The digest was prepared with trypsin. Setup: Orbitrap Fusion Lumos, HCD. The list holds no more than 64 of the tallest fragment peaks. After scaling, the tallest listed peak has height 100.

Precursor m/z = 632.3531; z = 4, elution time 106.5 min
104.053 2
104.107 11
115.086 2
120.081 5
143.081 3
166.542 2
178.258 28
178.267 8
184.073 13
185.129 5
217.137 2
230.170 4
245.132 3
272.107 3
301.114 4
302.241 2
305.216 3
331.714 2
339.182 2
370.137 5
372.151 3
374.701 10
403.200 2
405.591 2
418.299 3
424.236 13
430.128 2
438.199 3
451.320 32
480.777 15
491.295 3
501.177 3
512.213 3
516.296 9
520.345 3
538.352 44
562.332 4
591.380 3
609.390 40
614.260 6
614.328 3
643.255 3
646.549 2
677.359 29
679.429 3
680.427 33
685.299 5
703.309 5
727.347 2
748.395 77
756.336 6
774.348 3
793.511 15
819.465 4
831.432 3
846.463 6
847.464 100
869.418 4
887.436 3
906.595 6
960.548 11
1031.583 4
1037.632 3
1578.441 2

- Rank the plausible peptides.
  [TMTpro]-WADAVIAAGGDGTMLLAASK[TMTpro]
How sure: 99%

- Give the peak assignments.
  104.05: immonium M
115.09: AA-CO internal
143.08: AA internal
185.13: IA internal
217.14: ML-CO internal
245.13: ML internal
301.11: AGGD internal
305.22: tag ion
331.71: y4-H2O++
403.20: GTML internal
451.32: y1
491.30: b1
520.35: y2-H2O
538.35: y2
562.33: b2
591.38: y3-H2O
609.39: y3
677.36: b3
680.43: y4
748.40: b4
793.51: y5
819.47: a5
847.46: b5
906.60: y6
960.55: b6
1031.58: b7
1037.63: y7

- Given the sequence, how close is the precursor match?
  The calculated m/z comes out at 632.3525, for an error of +1.0 ppm.

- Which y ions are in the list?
  y1, y2, y3, y4, y5, y6 and y7.

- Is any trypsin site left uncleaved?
  Zero missed sites.